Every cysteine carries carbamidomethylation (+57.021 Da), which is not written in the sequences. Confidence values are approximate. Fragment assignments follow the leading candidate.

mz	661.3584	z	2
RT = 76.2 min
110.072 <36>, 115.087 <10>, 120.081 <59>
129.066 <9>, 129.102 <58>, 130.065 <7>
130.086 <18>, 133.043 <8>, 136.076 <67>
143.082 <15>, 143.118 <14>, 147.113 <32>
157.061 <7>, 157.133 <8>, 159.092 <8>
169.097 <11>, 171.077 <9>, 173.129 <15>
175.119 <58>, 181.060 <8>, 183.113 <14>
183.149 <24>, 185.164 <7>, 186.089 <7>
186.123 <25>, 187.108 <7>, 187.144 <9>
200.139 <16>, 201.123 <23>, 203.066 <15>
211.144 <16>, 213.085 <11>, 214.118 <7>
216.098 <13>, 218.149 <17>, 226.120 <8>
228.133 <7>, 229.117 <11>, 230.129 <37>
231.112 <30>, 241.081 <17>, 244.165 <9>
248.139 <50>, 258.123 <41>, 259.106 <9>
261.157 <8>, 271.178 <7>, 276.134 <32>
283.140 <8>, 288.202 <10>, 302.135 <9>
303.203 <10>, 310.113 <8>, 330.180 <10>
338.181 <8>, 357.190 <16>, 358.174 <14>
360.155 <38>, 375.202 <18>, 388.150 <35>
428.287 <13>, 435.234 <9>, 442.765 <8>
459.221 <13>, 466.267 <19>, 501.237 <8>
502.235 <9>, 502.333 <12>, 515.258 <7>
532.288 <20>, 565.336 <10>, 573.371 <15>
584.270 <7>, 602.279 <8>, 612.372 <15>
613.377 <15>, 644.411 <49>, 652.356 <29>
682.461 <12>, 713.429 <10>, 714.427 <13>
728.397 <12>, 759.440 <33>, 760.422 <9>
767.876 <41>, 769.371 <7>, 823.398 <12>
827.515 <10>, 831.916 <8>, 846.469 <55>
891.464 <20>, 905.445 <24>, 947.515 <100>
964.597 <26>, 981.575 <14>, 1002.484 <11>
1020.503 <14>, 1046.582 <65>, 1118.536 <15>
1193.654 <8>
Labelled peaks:
y1 175.119
y2 288.202
y4 502.333
y5 573.371
y6 644.411
y7 759.440
y8 846.469
y9 947.515
y10 1046.582
y11 1193.654
b2 276.134
b3 375.202
y2-NH3 271.178
b2-H2O 258.123
b2-NH3 259.106
b3-H2O 357.190
b3-NH3 358.174
b4-NH3 459.221
a2 248.139
precursor-H2O^2 652.356
Imm-F 120.081
First choice: QFVTSDAATIIR
Conf.: confident, 99%
Mods: none
Theoretical neutral mass: 1320.7038 Da
Precursor mass error: -1.1 ppm
Intensity explained: 36%
Cleavages seen: 10 of 11
Species: Tenebrio molitor
Precursor neutral mass: 1320.702 Da
Stretches of unproven order: T9-I10

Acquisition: Sample from Tenebrio molitor. Enzyme used for proteolysis: trypsin. These are HCD spectra acquired on Q Exactive HF.